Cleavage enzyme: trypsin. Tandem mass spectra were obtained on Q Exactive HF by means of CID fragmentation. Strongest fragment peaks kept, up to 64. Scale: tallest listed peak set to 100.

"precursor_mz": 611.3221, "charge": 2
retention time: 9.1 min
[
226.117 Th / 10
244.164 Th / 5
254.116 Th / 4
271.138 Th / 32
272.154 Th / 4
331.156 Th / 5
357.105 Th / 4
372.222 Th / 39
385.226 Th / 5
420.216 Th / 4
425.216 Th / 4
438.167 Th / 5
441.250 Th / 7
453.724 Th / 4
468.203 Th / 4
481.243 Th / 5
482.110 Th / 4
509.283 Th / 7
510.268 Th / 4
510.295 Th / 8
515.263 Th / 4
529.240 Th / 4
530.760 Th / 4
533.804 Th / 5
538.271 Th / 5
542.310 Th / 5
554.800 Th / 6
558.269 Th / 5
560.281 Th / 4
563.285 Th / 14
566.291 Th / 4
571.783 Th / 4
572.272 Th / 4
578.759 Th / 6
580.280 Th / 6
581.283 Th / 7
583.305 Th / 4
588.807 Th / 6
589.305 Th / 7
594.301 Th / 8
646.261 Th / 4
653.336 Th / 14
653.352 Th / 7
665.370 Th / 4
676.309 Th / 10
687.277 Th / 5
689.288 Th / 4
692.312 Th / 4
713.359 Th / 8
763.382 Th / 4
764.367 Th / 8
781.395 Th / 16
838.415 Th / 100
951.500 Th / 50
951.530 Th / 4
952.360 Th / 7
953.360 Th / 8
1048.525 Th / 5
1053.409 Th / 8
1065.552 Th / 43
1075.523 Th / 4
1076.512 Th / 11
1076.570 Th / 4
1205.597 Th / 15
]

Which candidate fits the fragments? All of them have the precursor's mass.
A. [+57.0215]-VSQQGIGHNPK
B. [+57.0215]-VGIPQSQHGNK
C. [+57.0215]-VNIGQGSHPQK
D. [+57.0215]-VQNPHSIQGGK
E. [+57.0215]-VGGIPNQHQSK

Candidate C, [+57.0215]-VNIGQGSHPQK. b and y ions matched to peaks: 5 for A, 5 for B, 12 for C, 4 for D and 6 for E.

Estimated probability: 0.85
What each peak is: y8 (838.415) | y9 (951.500) | y10 (1065.552) | y3 (372.222) | b2 (271.138) | y7 (781.395) | y6 (653.336) | int PQ (226.117) | b7 (713.359) | y7-NH3 (764.367) | y4 (509.283) | b4 (441.250) | b10++ (538.271) | y10-NH3 (1048.525) | y7-H2O (763.382) | b2-NH3 (254.116) | b10 (1075.523)